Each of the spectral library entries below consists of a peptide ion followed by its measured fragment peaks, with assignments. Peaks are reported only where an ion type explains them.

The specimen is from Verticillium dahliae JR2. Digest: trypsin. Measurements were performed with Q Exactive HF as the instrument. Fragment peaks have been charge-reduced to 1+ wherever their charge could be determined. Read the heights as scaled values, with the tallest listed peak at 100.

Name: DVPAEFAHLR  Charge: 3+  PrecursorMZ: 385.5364
84.045 2 E-H2O immonium
86.097 16 L/I immonium
88.040 2 a1
102.055 2 E immonium
110.072 9 H immonium
120.081 32 F immonium
141.102 26 internal PA-CO
158.092 2 y1-NH3
169.097 26 internal PA
173.092 6 internal AE-CO
175.119 17 y1
187.108 100 a2
197.130 1 internal VP
201.087 7 internal AE
213.136 1 y3^2
215.103 9 b2
288.202 8 y2
298.140 7 internal PAE
322.186 5 y5^2
348.155 2 internal AEF
356.173 2 internal FAH
377.705 7 y6-H2O^2
422.226 6 y7^2
425.262 14 y3
445.205 2 internal PAEF
496.302 12 y4
643.367 23 y5
772.413 22 y6
843.448 27 y7
940.497 14 y8
Estimated confidence: confident

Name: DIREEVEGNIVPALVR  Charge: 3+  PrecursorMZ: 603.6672
169.097 3 internal PA
172.072 2 internal GN
175.119 7 y1
201.124 4 a2
229.118 2 b2
282.182 4 internal PAL
381.253 2 internal IVPA
387.271 2 y3
458.311 4 y4
538.336 4 y5-NH3
555.362 100 y5
643.304 6 b5
654.431 20 y6
742.373 8 b6
767.514 3 y7
871.418 8 b7
928.438 8 b8
1014.486 1 a9
1042.480 38 b9
1127.567 7 a10
1155.561 15 b10
Estimated confidence: confident

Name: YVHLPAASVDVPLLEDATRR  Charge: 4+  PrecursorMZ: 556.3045
159.113 6 internal SV-CO
169.098 1 internal PA
173.092 2 internal AT
175.119 8 y1
183.149 7 internal LP-CO
187.108 8 internal SV
197.128 2 internal VP
211.145 9 internal LP
215.103 2 internal VD
251.151 7 internal HL
302.134 5 internal SVD
309.668 2 y5^2
310.213 4 internal VPL
325.187 4 y8^3
400.197 22 b3
485.290 2 y4-H2O
503.303 5 y4
513.281 16 b4
527.288 6 y9-NH3^2
541.261 2 internal PAASVD
568.297 2 internal PLLED
681.371 8 b6
692.385 7 y12^2
730.350 2 y6-NH3
752.407 6 b7
771.412 1 y14^2
821.431 9 b8-H2O
839.438 9 b8
843.430 4 y7-NH3
860.457 7 y7
973.542 7 y8
1053.527 7 b10
1070.596 100 y9
1169.665 39 y10
1267.664 3 y11-NH3
1284.690 52 y11
1470.791 13 y13
Estimated confidence: confident